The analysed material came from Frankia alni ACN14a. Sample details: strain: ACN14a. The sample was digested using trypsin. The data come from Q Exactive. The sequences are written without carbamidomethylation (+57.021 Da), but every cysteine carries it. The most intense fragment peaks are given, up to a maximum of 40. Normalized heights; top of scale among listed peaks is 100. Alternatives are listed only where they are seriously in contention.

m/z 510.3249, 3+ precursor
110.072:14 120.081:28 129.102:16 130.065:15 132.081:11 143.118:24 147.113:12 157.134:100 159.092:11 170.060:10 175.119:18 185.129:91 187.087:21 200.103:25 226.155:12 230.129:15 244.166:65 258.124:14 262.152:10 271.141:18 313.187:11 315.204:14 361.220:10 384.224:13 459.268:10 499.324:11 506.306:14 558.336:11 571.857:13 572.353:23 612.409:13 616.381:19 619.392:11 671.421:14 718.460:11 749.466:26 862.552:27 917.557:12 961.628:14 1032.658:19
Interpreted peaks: y1 at 147.113 | y2 at 244.166 | y3 at 315.204 | y5 at 499.324 | y6 at 612.409 | y7 at 749.466 | y8 at 862.552 | y9 at 961.628 | y10 at 1032.658 | y12 2+ at 616.381 | b2 at 185.129 | b9 at 917.557 | y1-H2O at 129.102 | y2-H2O at 226.155 | y11-NH3 2+ at 572.353 | a2 at 157.134 | internal AQ at 200.103 | internal AQA at 271.141 | internal LAQ at 313.187 | internal ALAQ at 384.224 | Imm-H at 110.072
Ranked matches:
1. LALAQAVIHLALAPK (0.99)
Mods: none
Explained intensity: 67%
Backbone bonds with an ion: 11 of 14
From protein: Polynucleotide enzyme with nucleotide triphosphate hydrolase domain (FRAAL5255, Q0RF62)
Protein positions: 410-424
Organism: Frankia alni
Observed mass: 1527.953 Da